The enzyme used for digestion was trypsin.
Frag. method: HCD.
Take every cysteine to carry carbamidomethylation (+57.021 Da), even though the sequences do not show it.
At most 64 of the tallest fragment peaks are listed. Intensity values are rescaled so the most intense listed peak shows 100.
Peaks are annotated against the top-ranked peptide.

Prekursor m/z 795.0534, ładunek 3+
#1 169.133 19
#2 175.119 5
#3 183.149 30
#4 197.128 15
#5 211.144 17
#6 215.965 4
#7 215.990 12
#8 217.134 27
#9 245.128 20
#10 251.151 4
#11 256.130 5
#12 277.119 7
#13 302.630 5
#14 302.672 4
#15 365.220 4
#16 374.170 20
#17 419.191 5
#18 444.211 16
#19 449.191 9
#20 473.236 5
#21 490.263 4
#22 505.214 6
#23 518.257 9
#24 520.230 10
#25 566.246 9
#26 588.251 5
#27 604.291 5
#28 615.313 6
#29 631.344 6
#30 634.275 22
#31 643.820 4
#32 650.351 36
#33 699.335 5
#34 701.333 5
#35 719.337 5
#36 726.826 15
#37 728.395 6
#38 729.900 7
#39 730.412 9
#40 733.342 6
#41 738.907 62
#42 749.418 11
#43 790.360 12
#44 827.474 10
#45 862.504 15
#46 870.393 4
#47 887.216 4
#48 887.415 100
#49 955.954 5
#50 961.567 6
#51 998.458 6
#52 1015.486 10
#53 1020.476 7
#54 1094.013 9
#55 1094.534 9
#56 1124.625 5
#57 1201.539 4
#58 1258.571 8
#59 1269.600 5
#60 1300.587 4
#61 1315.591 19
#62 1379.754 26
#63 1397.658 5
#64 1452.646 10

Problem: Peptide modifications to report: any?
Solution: No reportable modification.

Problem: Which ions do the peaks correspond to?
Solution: [(169.133, "a2"), (175.119, "y1"), (197.128, "b2"), (217.134, "int(PF-CO)"), (245.128, "int(PF)"), (251.151, "int(IH)"), (277.119, "int(FE)"), (374.170, "int(PFE)"), (444.211, "y9²⁺"), (449.191, "y4"), (473.236, "b4"), (505.214, "int(PFEM)"), (520.230, "y5"), (634.275, "y6"), (719.337, "int(PFEMTI)"), (726.826, "y14²⁺"), (733.342, "y7"), (790.360, "y8"), (870.393, "y9-NH3"), (887.415, "y9"), (955.954, "y18²⁺"), (998.458, "y10-NH3"), (1015.486, "y10"), (1020.476, "y19²⁺"), (1094.013, "y20²⁺"), (1201.539, "y11"), (1258.571, "y12"), (1315.591, "y13"), (1452.646, "y14")]

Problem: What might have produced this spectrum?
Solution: VPFEMTIIHGGWQPGVNAGGCR
Certainty: 99%
Other candidates: -
Probable co-eluting peptide: LPPGTYVIVPSTFAK (2+), giving b2 211.144, b4 365.220, y6 650.351, b7 728.395, y7 749.418, y8 862.504, y9 961.567, b11 1124.625, y13 1379.754